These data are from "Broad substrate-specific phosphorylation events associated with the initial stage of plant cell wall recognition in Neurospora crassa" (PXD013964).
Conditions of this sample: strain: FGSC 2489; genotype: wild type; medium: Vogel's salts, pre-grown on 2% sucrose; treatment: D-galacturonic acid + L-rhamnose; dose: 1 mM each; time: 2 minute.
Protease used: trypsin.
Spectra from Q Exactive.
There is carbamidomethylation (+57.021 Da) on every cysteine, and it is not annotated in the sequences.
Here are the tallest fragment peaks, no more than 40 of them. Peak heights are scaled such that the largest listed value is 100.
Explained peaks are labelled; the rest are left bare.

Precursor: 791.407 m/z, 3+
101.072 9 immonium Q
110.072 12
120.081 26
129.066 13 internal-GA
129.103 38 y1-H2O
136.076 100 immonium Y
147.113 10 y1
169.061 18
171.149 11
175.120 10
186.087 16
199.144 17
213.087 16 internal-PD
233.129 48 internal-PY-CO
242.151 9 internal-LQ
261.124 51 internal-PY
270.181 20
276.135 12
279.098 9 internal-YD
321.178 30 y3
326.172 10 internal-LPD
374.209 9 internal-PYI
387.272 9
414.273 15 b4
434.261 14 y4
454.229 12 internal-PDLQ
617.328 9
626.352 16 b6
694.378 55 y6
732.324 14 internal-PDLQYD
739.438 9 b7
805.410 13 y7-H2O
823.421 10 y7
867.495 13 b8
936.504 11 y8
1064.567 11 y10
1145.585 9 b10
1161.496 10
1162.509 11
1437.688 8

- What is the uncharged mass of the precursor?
  Take the m/z, subtract 1.00728, multiply what remains by 3, and you get 2371.199 Da.

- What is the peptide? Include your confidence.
  KATLPDLQYDYGALEPYISSK
Reliability: firm

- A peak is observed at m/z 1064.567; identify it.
  The ion y10 gives the peak at m/z 1064.567; it corresponds to the last 10 residues (GALEPYISSK), charge 1+.

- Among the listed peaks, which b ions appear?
  b4, b6, b7, b8 and b10.

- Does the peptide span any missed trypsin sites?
  1 altogether: after K1.

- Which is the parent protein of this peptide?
  Superoxide dismutase (NCU09560, V5IKH7), residues 60 to 80.